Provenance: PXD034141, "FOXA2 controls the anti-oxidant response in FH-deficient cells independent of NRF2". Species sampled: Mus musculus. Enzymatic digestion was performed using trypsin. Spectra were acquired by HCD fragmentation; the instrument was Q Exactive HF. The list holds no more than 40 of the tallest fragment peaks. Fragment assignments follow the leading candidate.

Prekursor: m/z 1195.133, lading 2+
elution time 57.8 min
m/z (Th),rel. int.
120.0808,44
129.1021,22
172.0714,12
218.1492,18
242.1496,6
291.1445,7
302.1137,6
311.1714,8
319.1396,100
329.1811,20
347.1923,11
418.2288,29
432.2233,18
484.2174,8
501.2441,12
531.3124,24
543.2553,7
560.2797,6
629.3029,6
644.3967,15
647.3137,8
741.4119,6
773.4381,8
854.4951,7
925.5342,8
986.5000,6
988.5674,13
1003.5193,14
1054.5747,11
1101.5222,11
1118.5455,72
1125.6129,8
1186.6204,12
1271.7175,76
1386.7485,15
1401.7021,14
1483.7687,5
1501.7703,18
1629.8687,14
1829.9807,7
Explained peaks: 218.1492 = y2 +AK; 347.1923 = y3 +E; 418.2288 = y4 +A; 531.3124 = y5 +L; 644.3967 = y6 +I; 773.4381 = y7 +E; 988.5674 = y9 +SK; 1271.7175 = y12 +PSV; 1386.7485 = y13 +D; 1501.7703 = y14 +D; 1629.8687 = y15 +K; 1829.9807 = y17 +SL; 172.0714 = b2 +NG; 319.1396 = b3 +F; 432.2233 = b4 +I; 560.2797 = b5 +Q; 647.3137 = b6 +S; 1003.5193 = b9 +LKD; 1118.5455 = b10 +D; 1401.7021 = b13 +PSV; 129.1021 = y1-H2O; 329.1811 = y3-H2O; 1483.7687 = y14-H2O; 302.1137 = b3-NH3; 543.2553 = b5-NH3; 629.3029 = b6-H2O; 986.5000 = b9-NH3; 1101.5222 = b10-NH3; 291.1445 = a3; 1186.6204 = parent-NH3 2+; 242.1496 = internal IQ; 120.0808 = immonium F
Possible peptides: {"NGFIQSLKDDPSVSKEILAEAK": "secure"}
Mods: none; Theoretical neutral mass: 2388.2537 Da; Matched intensity: 90%; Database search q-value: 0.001